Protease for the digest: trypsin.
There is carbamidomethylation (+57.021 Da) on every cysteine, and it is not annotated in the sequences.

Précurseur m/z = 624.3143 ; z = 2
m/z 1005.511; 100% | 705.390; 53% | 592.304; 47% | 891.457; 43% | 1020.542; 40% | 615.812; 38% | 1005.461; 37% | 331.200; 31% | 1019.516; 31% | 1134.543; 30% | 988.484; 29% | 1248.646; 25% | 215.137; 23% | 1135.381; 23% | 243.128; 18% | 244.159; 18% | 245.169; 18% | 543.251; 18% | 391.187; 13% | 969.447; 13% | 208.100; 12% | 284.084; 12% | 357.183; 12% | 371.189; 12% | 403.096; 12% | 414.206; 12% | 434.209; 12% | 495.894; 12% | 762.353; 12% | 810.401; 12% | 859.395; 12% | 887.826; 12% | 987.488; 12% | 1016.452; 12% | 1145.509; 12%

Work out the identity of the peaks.
y10+ at 1005.51; y7+ at 705.39; y6+ at 592.30; y9+ at 891.46; precursor-NH3++ at 615.81; y3+ at 331.20; y11+ at 1134.54; y10-NH3+ at 988.48; a2+ at 215.14; b5+ at 543.25; b3+ at 357.18; b4+ at 414.21; y10-H2O+ at 987.49

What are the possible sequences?
1. IENGELGGFSPK	0.99

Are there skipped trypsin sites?
Zero.

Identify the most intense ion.
m/z 1005.511: y10+, the last 10 residues (NGELGGFSPK), charge 1+.